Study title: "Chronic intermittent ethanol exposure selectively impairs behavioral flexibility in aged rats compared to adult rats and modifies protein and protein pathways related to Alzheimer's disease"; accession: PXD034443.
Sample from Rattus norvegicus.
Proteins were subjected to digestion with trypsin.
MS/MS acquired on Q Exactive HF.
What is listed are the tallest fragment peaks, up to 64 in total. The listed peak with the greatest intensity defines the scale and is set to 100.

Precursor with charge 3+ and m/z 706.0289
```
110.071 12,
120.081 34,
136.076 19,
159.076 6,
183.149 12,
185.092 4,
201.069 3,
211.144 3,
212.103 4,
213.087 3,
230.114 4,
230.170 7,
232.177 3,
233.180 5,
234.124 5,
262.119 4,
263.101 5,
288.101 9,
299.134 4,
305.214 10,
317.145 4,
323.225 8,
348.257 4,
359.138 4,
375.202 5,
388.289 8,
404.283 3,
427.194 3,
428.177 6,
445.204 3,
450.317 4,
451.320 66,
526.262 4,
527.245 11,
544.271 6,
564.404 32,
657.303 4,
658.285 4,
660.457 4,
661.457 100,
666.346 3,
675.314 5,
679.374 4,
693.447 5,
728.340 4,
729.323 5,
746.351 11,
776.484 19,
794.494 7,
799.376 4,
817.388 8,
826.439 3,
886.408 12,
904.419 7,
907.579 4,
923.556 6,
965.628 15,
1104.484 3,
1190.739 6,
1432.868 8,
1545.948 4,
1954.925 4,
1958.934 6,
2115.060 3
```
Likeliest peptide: QSTQVMAASMSAFDPLK(+304.21) - more likely than not or QTSQVMAASMSAFDPLK(+304.21) - less likely
Two adjacent residues could be the other way round.
Precursor neutral mass: 2115.065 Da
Fragment matches (top candidate): Imm-F (120.081), int AS (159.076), int PL-CO (183.149), int DP-CO (185.092), int PL (211.144), int TQ-H2O (212.103), int DP (213.087), int TQ (230.114), int FD (263.101), b3-H2O (299.134), tag ion (305.214), b3 (317.145), b4-H2O (427.194), b4-NH3 (428.177), b4 (445.204), y1 (451.320), b5-H2O (526.262), b5-NH3 (527.245), b5 (544.271), y2 (564.404), b6-H2O (657.303), b6-NH3 (658.285), y3 (661.457), b6 (675.314), b7-H2O (728.340), b7-NH3 (729.323), b7 (746.351), y4 (776.484), b8-H2O (799.376), b8 (817.388), b9-H2O (886.408), b9 (904.419), y5 (923.556), b11-H2O (1104.484)